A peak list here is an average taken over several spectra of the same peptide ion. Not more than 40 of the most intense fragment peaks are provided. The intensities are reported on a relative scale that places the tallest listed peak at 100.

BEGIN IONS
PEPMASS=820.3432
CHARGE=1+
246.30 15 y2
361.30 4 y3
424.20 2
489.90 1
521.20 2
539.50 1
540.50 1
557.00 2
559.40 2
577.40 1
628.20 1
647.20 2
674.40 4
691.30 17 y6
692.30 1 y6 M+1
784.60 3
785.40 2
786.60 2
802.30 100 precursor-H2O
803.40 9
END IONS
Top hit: ENSEDAR
How sure: 0.99
Runners-up: none close
Modified residues: none
Elemental formula: C30H49N11O16
From protein: Bifunctional protein PutA (putA, P09546)
Location: 988-994
Organism: Escherichia coli
Order taken from the database: N2-E4, A6-R7

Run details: This sample is of Escherichia coli origin. Note that fragmentation was by CID. Fragment masses are of low resolution, good to about 0.5 m/z.